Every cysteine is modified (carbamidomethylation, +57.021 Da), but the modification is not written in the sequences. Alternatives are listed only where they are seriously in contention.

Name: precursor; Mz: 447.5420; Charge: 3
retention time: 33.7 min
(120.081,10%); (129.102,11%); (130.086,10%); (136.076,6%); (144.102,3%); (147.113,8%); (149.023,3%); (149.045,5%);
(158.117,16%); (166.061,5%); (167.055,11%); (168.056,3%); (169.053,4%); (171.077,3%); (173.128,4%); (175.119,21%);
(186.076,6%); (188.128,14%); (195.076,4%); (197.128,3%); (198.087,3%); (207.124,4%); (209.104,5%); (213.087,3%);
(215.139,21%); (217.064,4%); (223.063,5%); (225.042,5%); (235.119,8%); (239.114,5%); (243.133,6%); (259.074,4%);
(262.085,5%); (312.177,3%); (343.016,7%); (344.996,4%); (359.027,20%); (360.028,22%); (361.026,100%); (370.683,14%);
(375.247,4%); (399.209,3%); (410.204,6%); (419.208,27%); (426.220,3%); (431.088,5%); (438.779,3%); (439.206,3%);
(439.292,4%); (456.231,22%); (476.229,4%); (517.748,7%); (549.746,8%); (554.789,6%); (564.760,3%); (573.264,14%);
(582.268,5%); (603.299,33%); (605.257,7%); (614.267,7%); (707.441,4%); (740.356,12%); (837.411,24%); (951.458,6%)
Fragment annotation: y1 (175.119) | y2 (312.177) | y3 (399.209) | y4 (456.231) | y5 (603.299) | y6 (740.356) | y6++ (370.683) | y7 (837.411) | y7++ (419.208) | y8 (951.458) | y8++ (476.229) | y9++ (549.746) | y10++ (614.267) | b2 (243.133) | y4-NH3 (439.206) | y7-H2O++ (410.204) | y9-CH4SO++ (517.748) | y10-CH4SO++ (582.268) | y10-H2O++ (605.257) | a2 (215.139) | imm. F (120.081)
Best match: LEM[Oxidation]NPHFGSHR (confidence 99%)
Modifications: oxidation on M3; Chemical formula: C57H85N19O17S; Calculated monoisotopic mass: 1339.6092 Da; Error: -3.7 ppm; Intensity explained: 40%; Bonds covered: 10 of 10; Protein: ATP-dependent RNA helicase A (DHX9, Q08211)

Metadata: Sample: Homo sapiens. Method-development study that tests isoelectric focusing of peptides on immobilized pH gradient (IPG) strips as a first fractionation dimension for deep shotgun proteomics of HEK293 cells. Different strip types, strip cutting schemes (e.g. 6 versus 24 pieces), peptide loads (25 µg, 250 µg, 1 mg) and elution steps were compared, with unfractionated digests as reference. Sample details: run type: fraction series; strain: HEK293; material: cells; dose: 250 µg peptide; fraction: 06. Frag. method: HCD.